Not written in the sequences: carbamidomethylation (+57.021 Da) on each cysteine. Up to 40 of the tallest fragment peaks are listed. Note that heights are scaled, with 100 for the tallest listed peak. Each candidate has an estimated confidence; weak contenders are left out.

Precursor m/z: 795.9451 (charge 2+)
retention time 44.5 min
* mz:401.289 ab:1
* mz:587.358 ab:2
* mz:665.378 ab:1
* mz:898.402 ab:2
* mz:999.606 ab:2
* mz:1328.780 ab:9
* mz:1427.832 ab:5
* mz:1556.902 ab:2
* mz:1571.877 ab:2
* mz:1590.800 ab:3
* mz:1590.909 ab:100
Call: YVGSGKGELIGEILR
Match probability: 90%
Modifications: none
Precursor mass error: -1.3 ppm
Share of listed intensity explained: 13%
Bond coverage: 4 of 14
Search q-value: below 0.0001
Residues the ladder does not order: G3-I10, G11-E12, I13-R15
Peak annotations:
- y3, 401.289
- y5, 587.358
- y13, 1328.780
- y14, 1427.832

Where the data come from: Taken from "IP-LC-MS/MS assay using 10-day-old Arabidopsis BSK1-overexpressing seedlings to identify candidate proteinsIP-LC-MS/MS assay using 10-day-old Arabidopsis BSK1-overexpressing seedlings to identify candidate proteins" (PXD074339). The sample originates from Arabidopsis thaliana. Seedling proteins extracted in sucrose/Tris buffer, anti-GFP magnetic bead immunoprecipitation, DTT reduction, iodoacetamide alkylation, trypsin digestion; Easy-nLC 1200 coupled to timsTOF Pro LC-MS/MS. Conditions of this sample: material: seedlings; time: 10 days; extract: anti-GFP immunoprecipitation. Proteolysis was carried out with trypsin. Precursors were fragmented using CID; instrument: timsTOF Pro.